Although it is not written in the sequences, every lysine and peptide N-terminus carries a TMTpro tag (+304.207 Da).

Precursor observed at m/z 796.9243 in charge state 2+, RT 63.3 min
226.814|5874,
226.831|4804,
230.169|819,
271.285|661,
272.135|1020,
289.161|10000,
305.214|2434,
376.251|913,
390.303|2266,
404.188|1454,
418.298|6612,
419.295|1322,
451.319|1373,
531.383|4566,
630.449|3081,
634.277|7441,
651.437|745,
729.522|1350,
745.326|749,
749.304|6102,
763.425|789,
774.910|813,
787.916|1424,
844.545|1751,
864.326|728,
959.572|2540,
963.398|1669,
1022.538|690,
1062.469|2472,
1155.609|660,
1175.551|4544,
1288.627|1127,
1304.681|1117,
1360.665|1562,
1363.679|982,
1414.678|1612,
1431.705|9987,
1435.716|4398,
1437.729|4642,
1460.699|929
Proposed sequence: ILVVDDTEDNR
Certainty: near certain
Modifications: only the fixed ones
Formula: C61[13C]7H114N16[15N]2O25
Explained intensity: 58%
Bonds covered: 8 of 10
Protein: Sensory/regulatory protein RpfC (Bd0596, Q6MQ84)
Residues: 790-800
Precursor neutral mass: 1591.834 Da
Assignments:
226.814|5874 none,
226.831|4804 none,
230.169|819 none,
271.285|661 none,
272.135|1020 y2-NH3,
289.161|10000 y2,
305.214|2434 tag ion,
376.251|913 none,
390.303|2266 a1,
404.188|1454 y3,
418.298|6612 b1,
419.295|1322 none,
451.319|1373 none,
531.383|4566 b2,
630.449|3081 b3,
634.277|7441 y5,
651.437|745 none,
729.522|1350 b4,
745.326|749 none,
749.304|6102 y6,
763.425|789 none,
774.910|813 none,
787.916|1424 prec-H2O 2+,
844.545|1751 b5,
864.326|728 y7,
959.572|2540 b6,
963.398|1669 y8,
1022.538|690 none,
1062.469|2472 y9,
1155.609|660 none,
1175.551|4544 y10,
1288.627|1127 none,
1304.681|1117 b9,
1360.665|1562 none,
1363.679|982 none,
1414.678|1612 none,
1431.705|9987 none,
1435.716|4398 none,
1437.729|4642 none,
1460.699|929 none

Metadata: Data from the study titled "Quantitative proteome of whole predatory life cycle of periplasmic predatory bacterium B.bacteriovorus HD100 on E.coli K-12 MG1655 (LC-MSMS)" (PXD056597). Sampled organism(s): Bdellovibrio bacteriovorus HD100. Sample details: strain: HD100 and K-12 MG1655; material: cell pellet; genotype: wild type; medium: Ca/HEPES buffer. Proteins were proteolysed with trypsin. These spectra were measured on Orbitrap Fusion Lumos.